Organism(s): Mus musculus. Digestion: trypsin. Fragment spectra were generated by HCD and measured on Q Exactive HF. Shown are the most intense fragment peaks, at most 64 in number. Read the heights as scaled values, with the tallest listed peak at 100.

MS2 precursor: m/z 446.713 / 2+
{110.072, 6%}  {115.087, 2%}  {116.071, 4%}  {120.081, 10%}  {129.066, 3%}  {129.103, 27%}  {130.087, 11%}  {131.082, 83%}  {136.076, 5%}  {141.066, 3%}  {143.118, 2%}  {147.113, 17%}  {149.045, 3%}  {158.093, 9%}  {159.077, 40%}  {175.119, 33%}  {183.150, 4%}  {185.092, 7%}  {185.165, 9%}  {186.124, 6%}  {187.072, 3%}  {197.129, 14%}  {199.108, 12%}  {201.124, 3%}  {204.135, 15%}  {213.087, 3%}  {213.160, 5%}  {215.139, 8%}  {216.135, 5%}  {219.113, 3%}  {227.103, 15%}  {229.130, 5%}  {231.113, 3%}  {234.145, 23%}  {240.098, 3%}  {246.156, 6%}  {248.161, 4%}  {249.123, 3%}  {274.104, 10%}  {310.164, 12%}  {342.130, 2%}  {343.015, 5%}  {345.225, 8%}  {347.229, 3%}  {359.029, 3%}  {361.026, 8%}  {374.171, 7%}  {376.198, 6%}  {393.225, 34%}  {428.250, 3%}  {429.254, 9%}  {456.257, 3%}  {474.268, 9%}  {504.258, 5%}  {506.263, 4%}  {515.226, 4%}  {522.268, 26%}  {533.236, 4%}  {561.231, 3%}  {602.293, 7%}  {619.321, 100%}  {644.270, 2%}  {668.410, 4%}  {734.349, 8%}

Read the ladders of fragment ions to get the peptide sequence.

For the precursor at m/z 446.713 in charge state 2+, the neutral mass is 891.411 Da.

We read the y series from the C-terminus, starting from water plus a proton (19.018):
y1 175.119: +156.101 = R
y2 246.156: +71.037 = A
y3 393.225: +147.069 = F
y4 522.268: +129.043 = E
y5 619.321: +97.053 = P
y6 734.349: +115.028 = D
Going from the last y ion to the whole peptide (MH+): 158.07 = perhaps A + S, or G + T (order unknown)

b series from the N-terminal end, starting value H+ (1.007):
b2 159.077: +158.070 = perhaps A + S, or G + T (order unknown)
b3 274.104: +115.027 = D

These singly charged ions give only part of the sequence: [158.070 Da]DPEFAR.

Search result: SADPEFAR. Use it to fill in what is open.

SA accounts for the 158.070 gap (calc. 158.069).
Its calculated mass is 891.409 Da, and the precursor gives 891.411.

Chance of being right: 99%
Labelled peaks: [(619.321, "y(5)+"), (131.082, "a(2)+"), (159.077, "b(2)+"), (393.225, "y(3)+"), (175.119, "y(1)+"), (522.268, "y(4)+"), (227.103, "int(PE)"), (199.108, "int(PE-CO)"), (310.164, "y(5)++"), (120.081, "imm. F"), (274.104, "b(3)+"), (158.093, "y(1)-NH3+"), (734.349, "y(6)+"), (602.293, "y(5)-NH3+"), (374.171, "int(PEF)"), (185.092, "int(DP-CO)"), (376.198, "y(3)-NH3+"), (246.156, "y(2)+"), (229.130, "y(2)-NH3+"), (504.258, "y(4)-H2O+"), (213.087, "int(DP)"), (219.113, "int(FA)"), (141.066, "b(2)-H2O+"), (187.072, "int(AD)"), (342.130, "int(DPE)")]